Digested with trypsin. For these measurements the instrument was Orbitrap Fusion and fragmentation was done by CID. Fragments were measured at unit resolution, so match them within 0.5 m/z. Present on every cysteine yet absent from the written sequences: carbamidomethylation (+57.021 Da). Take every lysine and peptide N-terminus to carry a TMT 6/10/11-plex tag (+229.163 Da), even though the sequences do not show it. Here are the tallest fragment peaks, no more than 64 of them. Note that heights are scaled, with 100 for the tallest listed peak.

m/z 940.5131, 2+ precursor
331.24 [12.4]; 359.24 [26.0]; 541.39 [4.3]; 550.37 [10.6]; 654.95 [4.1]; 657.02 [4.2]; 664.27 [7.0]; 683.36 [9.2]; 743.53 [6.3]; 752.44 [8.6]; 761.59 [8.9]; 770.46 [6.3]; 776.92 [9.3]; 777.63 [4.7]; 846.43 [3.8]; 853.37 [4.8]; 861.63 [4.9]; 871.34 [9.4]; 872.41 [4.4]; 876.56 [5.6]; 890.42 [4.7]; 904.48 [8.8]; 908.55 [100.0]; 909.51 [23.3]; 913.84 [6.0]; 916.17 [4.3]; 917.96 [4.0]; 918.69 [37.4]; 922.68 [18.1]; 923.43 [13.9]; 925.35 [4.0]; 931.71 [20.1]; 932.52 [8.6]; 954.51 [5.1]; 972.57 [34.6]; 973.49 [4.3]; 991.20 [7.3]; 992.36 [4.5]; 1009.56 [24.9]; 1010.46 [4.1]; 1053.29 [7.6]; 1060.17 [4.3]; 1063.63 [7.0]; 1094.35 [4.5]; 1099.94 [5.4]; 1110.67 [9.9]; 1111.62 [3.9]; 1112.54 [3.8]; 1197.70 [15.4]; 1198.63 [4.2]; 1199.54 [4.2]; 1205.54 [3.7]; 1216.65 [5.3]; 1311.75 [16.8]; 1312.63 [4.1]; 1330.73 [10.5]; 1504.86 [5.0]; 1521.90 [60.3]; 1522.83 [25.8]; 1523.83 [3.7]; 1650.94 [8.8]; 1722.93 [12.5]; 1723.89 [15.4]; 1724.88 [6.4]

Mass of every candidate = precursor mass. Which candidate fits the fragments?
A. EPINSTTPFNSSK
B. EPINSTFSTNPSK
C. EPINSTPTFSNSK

(A)

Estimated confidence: 99%
Matched peaks:
  908.55 y6
  1521.90 y12
  972.57 b7
  359.24 b1
  1522.83 y12 M+1
  1009.56 y7
  909.51 y6 M+1
  931.71 precursor-H2O^2
  1311.75 y10
  1197.70 y9
  331.24 a1
  550.37 y3
  1330.73 b10
  1110.67 y8
  683.36 b4
  761.59 y12^2
  752.44 b5-H2O
  770.46 b5
  1216.65 b9
  954.51 b7-H2O
  853.37 b6-H2O
  973.49 b7 M+1
  541.39 a3
  1010.46 y7 M+1
  1111.62 y8 M+1